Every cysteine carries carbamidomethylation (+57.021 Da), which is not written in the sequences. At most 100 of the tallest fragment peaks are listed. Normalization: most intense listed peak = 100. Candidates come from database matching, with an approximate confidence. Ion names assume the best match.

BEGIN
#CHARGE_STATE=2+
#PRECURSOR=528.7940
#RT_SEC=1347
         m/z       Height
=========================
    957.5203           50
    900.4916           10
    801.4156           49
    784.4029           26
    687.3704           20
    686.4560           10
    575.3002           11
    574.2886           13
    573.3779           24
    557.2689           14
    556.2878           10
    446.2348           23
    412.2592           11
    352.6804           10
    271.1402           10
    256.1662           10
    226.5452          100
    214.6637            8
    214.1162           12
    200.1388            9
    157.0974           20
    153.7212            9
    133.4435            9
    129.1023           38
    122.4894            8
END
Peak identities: 129.1023 = a2, 157.0974 = b2, 256.1662 = b3, 271.1402 = internal-GVN, 446.2348 = y4, 557.2689 = y5-NH3, 574.2886 = y5, 687.3704 = y6, 784.4029 = y7-NH3, 801.4156 = y7, 900.4916 = y8, 957.5203 = y9
Sequences that fit:
1. VGVNLQNGQK 99%
Mods: none
Elemental formula: C44H77N15O15
Mass error: +1.0 ppm
Neutral mass: 1055.573 Da

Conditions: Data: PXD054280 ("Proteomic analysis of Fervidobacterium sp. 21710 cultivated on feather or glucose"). Experimental condition: organism: Fervidobacterium sp; strain: DSM 21710; genome: CP126500. Peptides were produced with trypsin as the protease. Acquisition was done on Orbitrap Exploris 480.